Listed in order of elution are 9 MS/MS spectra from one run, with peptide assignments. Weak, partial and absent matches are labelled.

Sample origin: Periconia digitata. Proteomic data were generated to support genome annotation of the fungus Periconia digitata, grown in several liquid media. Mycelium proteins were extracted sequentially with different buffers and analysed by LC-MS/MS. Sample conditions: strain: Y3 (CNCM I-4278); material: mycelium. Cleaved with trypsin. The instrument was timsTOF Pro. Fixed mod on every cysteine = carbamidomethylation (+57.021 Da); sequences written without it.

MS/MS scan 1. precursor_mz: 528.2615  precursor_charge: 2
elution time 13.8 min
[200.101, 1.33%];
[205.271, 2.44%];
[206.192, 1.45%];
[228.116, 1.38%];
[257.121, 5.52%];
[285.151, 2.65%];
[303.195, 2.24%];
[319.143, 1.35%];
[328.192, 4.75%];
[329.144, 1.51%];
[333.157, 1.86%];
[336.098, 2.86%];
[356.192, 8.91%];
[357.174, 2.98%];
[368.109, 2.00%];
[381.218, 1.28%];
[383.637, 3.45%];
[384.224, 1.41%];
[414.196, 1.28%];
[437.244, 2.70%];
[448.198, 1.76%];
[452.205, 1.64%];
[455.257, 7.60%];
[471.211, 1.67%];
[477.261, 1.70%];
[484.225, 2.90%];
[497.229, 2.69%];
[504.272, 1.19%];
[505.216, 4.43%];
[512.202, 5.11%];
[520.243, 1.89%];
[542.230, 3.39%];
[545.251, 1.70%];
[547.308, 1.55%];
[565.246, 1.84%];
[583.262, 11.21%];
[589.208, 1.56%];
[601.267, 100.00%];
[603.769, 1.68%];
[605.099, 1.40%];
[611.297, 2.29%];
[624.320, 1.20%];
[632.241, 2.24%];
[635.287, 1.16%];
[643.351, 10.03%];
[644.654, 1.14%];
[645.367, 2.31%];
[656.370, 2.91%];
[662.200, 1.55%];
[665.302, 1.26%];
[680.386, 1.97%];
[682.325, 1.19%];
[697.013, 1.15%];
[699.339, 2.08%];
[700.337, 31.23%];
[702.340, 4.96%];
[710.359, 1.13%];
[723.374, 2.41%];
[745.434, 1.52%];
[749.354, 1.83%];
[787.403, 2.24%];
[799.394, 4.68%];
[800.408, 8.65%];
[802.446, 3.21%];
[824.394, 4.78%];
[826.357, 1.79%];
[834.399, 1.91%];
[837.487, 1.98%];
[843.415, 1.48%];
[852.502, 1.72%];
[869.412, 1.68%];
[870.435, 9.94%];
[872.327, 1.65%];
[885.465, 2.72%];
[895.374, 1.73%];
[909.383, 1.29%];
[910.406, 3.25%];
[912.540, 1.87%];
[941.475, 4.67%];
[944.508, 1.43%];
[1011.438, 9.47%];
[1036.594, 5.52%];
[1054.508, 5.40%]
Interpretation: AGQVVPGYGHA (60%)
Peak assignments: 257.121 b3+ | 285.151 internal GQV | 328.192 a4+ | 356.192 b4+ | 437.244 b5-H2O+ | 455.257 b5+ | 484.225 y10-NH3++ | 601.267 y6+ | 700.337 y7+ | 799.394 y8+

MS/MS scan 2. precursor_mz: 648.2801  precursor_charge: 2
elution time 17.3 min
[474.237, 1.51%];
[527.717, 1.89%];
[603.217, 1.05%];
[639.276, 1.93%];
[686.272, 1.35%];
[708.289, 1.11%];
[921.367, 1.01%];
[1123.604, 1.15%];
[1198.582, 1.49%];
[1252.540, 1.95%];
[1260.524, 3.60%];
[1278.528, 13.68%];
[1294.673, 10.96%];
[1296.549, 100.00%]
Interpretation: IEIIANDQGNR with an iron(III) ion in place of three protons (+52.911 Da) (unlocalised) (40%)
Peak assignments: 474.237 y4+ | 639.276 precursor-H2O++

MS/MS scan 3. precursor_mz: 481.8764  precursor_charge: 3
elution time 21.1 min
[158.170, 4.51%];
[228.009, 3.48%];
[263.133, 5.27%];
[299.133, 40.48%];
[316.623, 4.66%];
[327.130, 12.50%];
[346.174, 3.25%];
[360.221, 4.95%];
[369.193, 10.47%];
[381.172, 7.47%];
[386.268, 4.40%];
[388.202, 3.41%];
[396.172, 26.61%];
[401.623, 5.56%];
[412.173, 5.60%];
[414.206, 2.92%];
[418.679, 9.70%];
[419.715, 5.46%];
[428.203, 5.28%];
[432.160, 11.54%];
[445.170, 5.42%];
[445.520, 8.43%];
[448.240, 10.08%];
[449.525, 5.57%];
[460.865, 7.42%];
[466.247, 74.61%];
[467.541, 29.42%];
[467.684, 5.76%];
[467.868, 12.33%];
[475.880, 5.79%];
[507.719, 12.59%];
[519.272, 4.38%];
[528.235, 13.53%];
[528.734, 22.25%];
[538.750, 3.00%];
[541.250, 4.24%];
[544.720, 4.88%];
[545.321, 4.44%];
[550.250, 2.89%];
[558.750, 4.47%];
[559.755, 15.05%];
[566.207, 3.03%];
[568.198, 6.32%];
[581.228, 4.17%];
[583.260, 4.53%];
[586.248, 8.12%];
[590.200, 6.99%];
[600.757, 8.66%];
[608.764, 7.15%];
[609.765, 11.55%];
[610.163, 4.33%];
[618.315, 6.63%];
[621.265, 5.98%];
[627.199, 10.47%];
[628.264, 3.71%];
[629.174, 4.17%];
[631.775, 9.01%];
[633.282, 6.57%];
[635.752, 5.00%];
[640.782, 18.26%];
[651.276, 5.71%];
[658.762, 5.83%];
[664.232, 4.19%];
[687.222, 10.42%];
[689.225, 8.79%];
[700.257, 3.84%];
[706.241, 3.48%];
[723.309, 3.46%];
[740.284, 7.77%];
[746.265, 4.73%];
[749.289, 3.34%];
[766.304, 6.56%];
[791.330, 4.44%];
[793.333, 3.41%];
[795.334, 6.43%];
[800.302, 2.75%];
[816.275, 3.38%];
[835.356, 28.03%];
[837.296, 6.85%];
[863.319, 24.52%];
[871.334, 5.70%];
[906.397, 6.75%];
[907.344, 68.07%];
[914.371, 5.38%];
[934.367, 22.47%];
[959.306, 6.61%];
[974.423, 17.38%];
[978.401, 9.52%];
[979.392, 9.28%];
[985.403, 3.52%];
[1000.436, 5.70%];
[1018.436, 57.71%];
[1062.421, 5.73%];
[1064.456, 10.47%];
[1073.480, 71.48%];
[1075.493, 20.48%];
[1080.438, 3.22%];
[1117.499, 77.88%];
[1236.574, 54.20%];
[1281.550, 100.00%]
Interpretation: YYVTVIDAPGHR and an iron(III) ion in place of three protons (+52.911 Da), position not fixed by the fragments (90%)
Protein match: Elongation factor 1-alpha (PDIGIT_LOCUS6893, A0A9W4XJF6)
Location: 85-96
Peak assignments: 327.130 b2+ | 369.193 y3+ | 448.240 y4-H2O+ | 466.247 y4+ | 475.880 precursor-H2O+++ | 550.250 y10-H2O++ | 631.775 y11-H2O++ | 640.782 y11++ | 687.222 y6-H2O+ | 800.302 y7-H2O+ | 907.344 b7+ | 1000.436 y9-H2O+ | 1018.436 y9+ | 1117.499 y10+

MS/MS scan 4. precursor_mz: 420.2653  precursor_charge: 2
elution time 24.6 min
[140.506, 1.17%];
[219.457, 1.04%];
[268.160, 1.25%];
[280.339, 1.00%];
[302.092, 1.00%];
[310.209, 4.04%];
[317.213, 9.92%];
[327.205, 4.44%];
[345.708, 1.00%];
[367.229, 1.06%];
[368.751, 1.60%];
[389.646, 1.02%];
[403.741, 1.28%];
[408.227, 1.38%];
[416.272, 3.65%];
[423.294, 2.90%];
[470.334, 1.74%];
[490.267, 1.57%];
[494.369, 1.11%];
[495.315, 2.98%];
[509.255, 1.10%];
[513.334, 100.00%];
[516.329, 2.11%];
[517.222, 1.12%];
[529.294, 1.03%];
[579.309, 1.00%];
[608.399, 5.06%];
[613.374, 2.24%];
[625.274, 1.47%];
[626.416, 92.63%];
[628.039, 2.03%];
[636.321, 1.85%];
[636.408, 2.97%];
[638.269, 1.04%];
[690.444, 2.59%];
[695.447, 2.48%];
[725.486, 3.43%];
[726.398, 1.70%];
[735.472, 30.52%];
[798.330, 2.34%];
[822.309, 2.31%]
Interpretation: NVIPVIGK (98%)
Elemental formula: C39H70N10O10
Theoretical neutral mass: 838.5276 Da
Cleavages seen: 5 of 7
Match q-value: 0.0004
Protein match: Septin-type G domain-containing protein (PDIGIT_LOCUS3122, A0A9W4U9E9)
Location: 159-166
Peak assignments: 310.209 internal VIP | 317.213 y3+ | 327.205 b3+ | 367.229 internal PVIG | 423.294 internal IPVI | 513.334 y5+ | 626.416 y6+ | 636.408 b6+ | 725.486 y7+

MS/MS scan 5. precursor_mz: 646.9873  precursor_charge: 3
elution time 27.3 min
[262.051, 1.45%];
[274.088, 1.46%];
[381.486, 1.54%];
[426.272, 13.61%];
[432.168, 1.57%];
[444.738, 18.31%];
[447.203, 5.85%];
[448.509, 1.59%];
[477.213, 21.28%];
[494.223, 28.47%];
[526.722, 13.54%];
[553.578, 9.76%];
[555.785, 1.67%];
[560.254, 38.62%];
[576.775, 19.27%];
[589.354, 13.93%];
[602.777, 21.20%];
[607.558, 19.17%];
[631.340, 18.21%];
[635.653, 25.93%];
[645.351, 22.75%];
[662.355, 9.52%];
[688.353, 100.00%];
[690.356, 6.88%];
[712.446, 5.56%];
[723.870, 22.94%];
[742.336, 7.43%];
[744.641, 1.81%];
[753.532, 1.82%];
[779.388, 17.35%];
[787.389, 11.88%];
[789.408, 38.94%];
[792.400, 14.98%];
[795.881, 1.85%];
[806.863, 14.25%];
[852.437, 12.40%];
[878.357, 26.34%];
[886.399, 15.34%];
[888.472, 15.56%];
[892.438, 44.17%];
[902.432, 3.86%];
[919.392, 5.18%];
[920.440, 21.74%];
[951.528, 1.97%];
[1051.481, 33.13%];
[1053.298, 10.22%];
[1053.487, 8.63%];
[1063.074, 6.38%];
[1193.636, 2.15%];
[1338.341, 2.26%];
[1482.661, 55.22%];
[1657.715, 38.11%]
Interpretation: QVEHPVTEMVTGEDLVR (90%)
Elemental formula: C82H135N23O29S
Theoretical neutral mass: 1937.9517 Da
Cleavages seen: 7 of 16
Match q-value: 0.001
Protein match: Uncharacterized protein (PDIGIT_LOCUS14472, A0A9W4UUN9)
Location: 324-340
Peak assignments: 444.738 y8++ | 477.213 b4-NH3+ | 494.223 b4+ | 631.340 y5+ | 662.355 a6+ | 688.353 y6+ | 690.356 b6+ | 789.408 y7+ | 888.472 y8+ | 902.432 b8-H2O+ | 920.440 b8+ | 1051.481 b9+

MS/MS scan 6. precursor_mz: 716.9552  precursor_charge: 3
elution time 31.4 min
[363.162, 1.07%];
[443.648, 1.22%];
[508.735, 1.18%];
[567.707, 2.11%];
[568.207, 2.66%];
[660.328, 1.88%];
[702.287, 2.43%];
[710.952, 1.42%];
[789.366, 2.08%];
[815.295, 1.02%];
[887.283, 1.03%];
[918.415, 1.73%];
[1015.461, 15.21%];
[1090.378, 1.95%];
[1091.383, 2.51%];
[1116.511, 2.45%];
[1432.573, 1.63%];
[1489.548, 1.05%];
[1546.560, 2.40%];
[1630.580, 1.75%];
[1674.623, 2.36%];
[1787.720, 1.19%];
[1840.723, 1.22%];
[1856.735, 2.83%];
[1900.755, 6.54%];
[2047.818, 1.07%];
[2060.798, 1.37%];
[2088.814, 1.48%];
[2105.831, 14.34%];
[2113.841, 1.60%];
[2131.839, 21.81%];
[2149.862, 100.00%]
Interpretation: TFNIQNDFTPEEEDQIR with an iron(III) ion in place of three protons (+52.911 Da); the site is not settled (90%)
Protein match: E3 ubiquitin ligase complex SCF subunit (PDIGIT_LOCUS6329, A0A9W4XQ39)
Location: 140-156
Peak assignments: 363.162 b3+ | 660.328 y5+ | 710.952 precursor-H2O+++ | 789.366 y6+ | 918.415 y7+ | 1015.461 y8+ | 1116.511 y9+ | 1489.548 b12+ | 1900.755 y15+ | 2047.818 y16+

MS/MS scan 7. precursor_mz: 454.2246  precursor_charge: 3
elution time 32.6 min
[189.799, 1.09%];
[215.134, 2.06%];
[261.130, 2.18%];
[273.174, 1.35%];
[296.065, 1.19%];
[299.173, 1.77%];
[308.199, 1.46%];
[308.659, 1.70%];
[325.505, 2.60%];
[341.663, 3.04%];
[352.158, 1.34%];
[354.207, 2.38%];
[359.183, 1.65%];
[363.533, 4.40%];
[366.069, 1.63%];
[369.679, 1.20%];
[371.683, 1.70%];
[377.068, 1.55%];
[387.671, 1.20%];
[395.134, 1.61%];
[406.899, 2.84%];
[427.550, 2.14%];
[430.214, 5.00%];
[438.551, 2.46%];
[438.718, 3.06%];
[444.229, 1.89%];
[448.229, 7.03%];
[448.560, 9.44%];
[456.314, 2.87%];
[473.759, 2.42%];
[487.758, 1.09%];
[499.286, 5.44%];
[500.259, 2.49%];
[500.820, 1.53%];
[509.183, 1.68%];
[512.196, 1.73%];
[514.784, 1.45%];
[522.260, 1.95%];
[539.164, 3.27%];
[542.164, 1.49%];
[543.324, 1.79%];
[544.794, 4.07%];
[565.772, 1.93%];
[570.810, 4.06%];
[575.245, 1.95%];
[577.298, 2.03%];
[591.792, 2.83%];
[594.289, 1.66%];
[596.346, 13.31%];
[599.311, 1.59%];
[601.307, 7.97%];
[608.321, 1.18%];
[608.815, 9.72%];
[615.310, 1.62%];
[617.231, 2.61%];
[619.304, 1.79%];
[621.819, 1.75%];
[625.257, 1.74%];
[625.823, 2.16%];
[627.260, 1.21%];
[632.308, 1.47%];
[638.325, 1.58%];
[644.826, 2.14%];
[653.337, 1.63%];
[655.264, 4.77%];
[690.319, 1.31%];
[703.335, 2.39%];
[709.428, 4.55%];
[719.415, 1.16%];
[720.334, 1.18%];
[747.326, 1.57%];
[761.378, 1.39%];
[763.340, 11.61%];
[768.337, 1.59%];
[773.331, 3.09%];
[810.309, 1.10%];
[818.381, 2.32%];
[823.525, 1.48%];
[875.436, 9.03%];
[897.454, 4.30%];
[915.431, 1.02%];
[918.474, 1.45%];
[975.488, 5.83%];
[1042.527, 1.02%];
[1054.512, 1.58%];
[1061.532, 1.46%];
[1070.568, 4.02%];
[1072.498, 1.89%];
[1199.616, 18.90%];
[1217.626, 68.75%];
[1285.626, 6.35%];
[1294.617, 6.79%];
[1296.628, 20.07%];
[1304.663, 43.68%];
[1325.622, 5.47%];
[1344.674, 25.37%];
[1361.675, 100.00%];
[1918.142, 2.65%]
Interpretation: no confident match

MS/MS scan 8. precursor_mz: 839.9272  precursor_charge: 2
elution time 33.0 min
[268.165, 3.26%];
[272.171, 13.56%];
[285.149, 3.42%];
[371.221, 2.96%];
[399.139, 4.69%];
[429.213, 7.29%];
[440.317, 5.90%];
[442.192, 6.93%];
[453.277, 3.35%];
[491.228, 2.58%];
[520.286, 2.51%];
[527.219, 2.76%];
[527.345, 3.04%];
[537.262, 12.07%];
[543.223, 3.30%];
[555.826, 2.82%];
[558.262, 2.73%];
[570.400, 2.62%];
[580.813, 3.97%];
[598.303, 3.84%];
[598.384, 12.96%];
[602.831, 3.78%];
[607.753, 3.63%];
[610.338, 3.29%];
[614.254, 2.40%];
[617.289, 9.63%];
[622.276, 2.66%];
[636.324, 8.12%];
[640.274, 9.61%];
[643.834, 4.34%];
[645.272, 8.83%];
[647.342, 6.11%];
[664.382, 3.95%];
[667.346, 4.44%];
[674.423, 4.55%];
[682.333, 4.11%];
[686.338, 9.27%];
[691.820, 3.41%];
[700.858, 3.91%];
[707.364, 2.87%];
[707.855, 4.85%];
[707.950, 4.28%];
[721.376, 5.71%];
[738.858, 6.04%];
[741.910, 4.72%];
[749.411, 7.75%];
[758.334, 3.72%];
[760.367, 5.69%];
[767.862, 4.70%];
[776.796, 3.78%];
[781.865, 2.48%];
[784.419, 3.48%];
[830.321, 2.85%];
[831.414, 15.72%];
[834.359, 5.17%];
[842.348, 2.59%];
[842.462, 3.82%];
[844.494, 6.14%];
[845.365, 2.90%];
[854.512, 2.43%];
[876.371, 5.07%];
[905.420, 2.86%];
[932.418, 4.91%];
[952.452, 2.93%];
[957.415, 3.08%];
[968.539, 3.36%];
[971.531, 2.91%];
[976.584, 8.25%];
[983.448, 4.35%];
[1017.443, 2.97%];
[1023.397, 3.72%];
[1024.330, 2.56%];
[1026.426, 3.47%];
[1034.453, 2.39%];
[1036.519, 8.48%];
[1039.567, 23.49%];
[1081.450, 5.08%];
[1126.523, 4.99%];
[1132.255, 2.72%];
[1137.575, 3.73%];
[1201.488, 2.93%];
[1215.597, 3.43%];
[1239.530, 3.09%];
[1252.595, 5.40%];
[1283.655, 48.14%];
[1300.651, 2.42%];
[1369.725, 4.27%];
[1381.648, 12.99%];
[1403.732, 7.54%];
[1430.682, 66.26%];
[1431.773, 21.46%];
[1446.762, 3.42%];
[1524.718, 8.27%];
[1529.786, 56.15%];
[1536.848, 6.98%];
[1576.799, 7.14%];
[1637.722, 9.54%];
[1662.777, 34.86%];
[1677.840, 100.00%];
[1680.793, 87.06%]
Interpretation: KVVISAPSADAPM[Oxidation]FVM (98%)
Elemental formula: C75H123N17O22S2
Theoretical neutral mass: 1677.8470 Da
Cleavages seen: 8 of 15
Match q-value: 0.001
Protein match: Glyceraldehyde-3-phosphate dehydrogenase (PDIGIT_LOCUS4176, A0A9W4U990)
Location: 117-132
Peak assignments: 371.221 internal VISA | 440.317 b4+ | 491.228 internal PM[Oxidation]FV | 520.286 b11++ | 527.345 b5+ | 543.223 y4+ | 598.384 b6+ | 640.274 y5+ | 831.414 precursor-NH3++ | 968.539 b10+ | 1039.567 b11+ | 1081.450 y10+ | 1239.530 y12+ | 1283.655 b13+ | 1529.786 b15+

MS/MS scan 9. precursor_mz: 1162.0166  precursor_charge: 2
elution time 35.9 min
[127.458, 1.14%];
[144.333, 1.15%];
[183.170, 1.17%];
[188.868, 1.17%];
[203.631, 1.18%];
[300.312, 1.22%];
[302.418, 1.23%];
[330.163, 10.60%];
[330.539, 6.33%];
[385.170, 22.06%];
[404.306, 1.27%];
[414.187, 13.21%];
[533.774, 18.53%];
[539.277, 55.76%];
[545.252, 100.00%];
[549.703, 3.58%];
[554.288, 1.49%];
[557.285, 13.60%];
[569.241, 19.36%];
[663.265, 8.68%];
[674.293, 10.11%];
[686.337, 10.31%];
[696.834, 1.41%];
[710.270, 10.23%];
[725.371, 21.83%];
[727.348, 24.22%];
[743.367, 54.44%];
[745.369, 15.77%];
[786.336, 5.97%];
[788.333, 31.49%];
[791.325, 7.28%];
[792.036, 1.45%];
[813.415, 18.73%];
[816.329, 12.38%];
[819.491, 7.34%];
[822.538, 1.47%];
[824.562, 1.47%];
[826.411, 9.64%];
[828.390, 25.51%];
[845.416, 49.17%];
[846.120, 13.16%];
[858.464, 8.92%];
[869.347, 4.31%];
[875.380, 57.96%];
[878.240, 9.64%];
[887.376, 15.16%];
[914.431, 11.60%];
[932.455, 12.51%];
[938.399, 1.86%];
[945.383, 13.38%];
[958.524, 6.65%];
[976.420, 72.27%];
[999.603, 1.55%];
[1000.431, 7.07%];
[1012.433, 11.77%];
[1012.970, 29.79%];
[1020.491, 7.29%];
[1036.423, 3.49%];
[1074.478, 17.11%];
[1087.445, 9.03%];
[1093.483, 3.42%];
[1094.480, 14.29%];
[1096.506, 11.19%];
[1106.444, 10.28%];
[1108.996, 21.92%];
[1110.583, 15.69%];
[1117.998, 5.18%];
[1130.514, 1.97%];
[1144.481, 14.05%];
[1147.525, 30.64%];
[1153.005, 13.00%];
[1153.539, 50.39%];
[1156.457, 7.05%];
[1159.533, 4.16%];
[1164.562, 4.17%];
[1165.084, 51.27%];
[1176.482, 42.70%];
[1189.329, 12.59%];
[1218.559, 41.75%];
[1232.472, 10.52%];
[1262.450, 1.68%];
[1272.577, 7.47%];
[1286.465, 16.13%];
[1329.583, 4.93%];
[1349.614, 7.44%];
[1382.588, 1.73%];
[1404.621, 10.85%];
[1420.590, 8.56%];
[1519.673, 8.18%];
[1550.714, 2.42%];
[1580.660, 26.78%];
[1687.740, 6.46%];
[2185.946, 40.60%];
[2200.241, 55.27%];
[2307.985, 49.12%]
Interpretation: DNLTLWTSSEAETSNEPSAEAA (90%)
Elemental formula: C96H147N25O42
Theoretical neutral mass: 2322.0135 Da
Cleavages seen: 9 of 21
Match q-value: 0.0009
Protein match: 14-3-3 domain-containing protein (PDIGIT_LOCUS12876, A0A9W4UN16)
Location: 225-246
Peak assignments: 385.170 internal EPSA | 539.277 b5-H2O+ | 545.252 y6+ | 557.285 b5+ | 674.293 y7+ | 725.371 b6-H2O+ | 743.367 b6+ | 788.333 y8+ | 826.411 b7-H2O+ | 875.380 y9+ | 914.431 b8-NH3+ | 976.420 y10+ | 1087.445 y11-H2O+ | 1130.514 b10-NH3+ | 1147.525 b10+ | 1153.005 precursor-H2O++ | 1176.482 y12+ | 1218.559 b11+ | 1329.583 b12-H2O+ | 1580.660 y16+